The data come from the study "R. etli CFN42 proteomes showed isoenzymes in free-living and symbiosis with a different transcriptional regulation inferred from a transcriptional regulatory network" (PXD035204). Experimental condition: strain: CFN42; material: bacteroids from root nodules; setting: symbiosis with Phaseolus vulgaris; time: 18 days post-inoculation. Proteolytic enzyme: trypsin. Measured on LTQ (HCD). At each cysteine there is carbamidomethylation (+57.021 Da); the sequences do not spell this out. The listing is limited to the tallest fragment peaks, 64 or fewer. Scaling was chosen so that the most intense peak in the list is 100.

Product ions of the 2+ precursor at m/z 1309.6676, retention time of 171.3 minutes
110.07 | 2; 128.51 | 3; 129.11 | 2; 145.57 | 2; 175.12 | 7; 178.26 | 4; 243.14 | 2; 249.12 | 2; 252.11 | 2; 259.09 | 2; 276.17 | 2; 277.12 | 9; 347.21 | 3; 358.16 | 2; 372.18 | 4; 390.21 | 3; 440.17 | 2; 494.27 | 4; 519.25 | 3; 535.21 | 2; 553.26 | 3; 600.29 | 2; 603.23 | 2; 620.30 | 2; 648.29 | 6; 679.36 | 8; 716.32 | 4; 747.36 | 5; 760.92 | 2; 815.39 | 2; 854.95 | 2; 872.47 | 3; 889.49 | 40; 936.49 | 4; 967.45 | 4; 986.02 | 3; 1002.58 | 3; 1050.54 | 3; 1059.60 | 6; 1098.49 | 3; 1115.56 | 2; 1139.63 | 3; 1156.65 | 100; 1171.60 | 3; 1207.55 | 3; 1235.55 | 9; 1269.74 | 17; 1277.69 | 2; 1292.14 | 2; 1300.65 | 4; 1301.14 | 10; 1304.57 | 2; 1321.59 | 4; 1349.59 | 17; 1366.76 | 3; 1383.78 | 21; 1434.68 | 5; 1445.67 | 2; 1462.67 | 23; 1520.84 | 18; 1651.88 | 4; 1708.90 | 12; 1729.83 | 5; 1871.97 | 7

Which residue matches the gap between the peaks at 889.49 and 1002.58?
Gap 113.09: leucine or isoleucine (L/I), residue mass 113.08.

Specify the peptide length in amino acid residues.
A total of 23 residues.

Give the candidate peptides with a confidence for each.
  FEIEEVYGMHNLPGLPIGQFATR | firm, 99%

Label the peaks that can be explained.
- imm. H, 110.07
- y1, 175.12
- int(EI), 243.14
- a2, 249.12
- int(HN), 252.11
- int(EE), 259.09
- y2, 276.17
- b2, 277.12
- y3, 347.21
- int(EEV), 358.16
- int(EIE), 372.18
- b3, 390.21
- int(GMHN), 440.17
- y4, 494.27
- b4, 519.25
- a5, 620.30
- b5, 648.29
- y6, 679.36
- b6, 747.36
- y14++, 760.92
- y16++, 854.95
- y8-NH3, 872.47
- y8, 889.49
- y17++, 936.49
- b8, 967.45
- y18++, 986.02
- y9, 1002.58
- y19++, 1050.54
- y10, 1059.60
- b9, 1098.49
- y11-NH3, 1139.63
- y11, 1156.65
- y21++, 1171.60
- a10, 1207.55
- b10, 1235.55
- y12, 1269.74
- parent-H2O++, 1300.65
- parent-NH3++, 1301.14
- a11, 1321.59
- b11, 1349.59
- y13-NH3, 1366.76
- y13, 1383.78
- a12, 1434.68
- b12, 1462.67
- y14, 1520.84
- y15, 1651.88
- y16, 1708.90
- b15, 1729.83
- y17, 1871.97

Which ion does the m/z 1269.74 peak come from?
m/z 1269.74 represents y12, namely the last 12 residues (LPGLPIGQFATR), charge 1+.

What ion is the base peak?
The ion y11 gives the peak at m/z 1156.65; it corresponds to the last 11 residues (PGLPIGQFATR), charge 1+.

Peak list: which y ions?
y1, y2, y3, y4, y6, y8, y9, y10, y11, y12, y13, y14, y15, y16, y17, y18, y19 and y21.